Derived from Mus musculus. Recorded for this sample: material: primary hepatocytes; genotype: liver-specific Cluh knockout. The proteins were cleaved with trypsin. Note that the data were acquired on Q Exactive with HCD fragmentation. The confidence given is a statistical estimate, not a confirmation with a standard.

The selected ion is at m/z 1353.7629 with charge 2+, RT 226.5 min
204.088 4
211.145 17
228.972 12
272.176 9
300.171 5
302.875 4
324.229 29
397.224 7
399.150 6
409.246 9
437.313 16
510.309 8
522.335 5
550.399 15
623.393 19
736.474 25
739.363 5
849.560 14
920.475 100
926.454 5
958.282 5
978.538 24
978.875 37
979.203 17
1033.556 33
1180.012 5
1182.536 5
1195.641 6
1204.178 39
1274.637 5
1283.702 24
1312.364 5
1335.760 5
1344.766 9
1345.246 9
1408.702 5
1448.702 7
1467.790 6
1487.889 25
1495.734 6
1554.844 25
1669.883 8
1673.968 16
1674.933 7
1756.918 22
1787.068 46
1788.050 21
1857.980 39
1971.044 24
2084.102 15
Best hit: WLPIILLTSDGTIHLLPGDELYVK
Estimated probability: 0.99
Modified residues: none | Formula: C129H204N28O35 | Backbone bonds with an ion: 14 of 23 | Source protein: Acyl-coenzyme A diphosphatase NUDT19 (Nudt19, P11930) | Position in protein: 270-293 | Observed mass: 2705.511 Da
Ions assigned: 211.15 -> int LP; 272.18 -> a2; 300.17 -> b2; 324.23 -> int LPI; 397.22 -> b3; 399.15 -> int PGDE; 409.25 -> y3; 437.31 -> int LPII; 510.31 -> b4; 522.34 -> y4; 550.40 -> int PIILL; 623.39 -> b5; 736.47 -> b6; 849.56 -> b7; 920.48 -> y8; 1033.56 -> y9; 1204.18 -> y22²⁺; 1283.70 -> y11; 1344.77 -> prec-H2O²⁺; 1345.25 -> prec-NH3²⁺; 1554.84 -> y14; 1669.88 -> y15; 1673.97 -> b15; 1756.92 -> y16; 1787.07 -> b16; 1857.98 -> y17; 1971.04 -> y18